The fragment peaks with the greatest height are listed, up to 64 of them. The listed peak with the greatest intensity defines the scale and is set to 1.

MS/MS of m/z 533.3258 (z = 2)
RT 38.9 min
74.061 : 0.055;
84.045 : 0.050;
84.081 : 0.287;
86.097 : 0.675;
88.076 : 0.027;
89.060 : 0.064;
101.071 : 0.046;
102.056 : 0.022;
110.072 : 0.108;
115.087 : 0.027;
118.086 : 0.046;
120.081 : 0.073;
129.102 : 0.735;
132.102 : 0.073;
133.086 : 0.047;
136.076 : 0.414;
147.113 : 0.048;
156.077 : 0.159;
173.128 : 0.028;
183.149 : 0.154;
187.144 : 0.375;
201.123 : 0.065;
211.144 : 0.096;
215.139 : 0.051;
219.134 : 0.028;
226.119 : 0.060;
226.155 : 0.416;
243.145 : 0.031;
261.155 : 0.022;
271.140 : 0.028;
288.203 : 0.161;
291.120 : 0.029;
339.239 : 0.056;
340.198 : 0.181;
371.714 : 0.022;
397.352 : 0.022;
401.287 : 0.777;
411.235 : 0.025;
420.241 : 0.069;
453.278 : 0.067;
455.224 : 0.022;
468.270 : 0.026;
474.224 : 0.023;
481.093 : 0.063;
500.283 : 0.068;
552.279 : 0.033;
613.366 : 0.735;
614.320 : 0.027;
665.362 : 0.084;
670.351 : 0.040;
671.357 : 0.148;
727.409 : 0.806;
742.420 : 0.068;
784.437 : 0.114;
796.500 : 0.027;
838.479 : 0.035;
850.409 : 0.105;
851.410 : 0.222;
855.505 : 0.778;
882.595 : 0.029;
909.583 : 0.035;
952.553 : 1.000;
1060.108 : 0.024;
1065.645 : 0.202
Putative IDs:
#1 LPKNPDLRI, almost certain, 99%
Mods: none; Elemental formula: C48H84N14O13; Monoisotopic mass: 1064.6342 Da; Explained intensity: 64%; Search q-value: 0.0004; Protein: 26S proteasome non-ATPase regulatory subunit 6 (PSMD6, Q15008); Position in protein: 11-19; Taxon: Homo sapiens
Ions assigned:
132.102	y1
288.203	y2
401.287	y3
613.366	y5
727.409	y6
855.505	y7
952.553	y8
211.144	b2
339.239	b3
453.278	b4
665.362	b6
838.479	y7-NH3
468.270	y8-NH3 2+
183.149	a2
1065.645	p
226.155	internal PK
243.145	internal KN
340.198	internal PKN
455.224	internal KNPD
552.279	internal PKNPD
84.081	imm(K-NH3)
86.097	imm(L/I)

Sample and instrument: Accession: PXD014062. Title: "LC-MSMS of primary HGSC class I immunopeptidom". Source organism: Homo sapiens. Sample conditions: material: ovarian tumor tissue; clinical group: high-grade serous ovarian carcinoma; extract: MHC class I immunoprecipitated peptides (W6/32). No protease was used to prepare these peptides. Recorded on Q Exactive HF.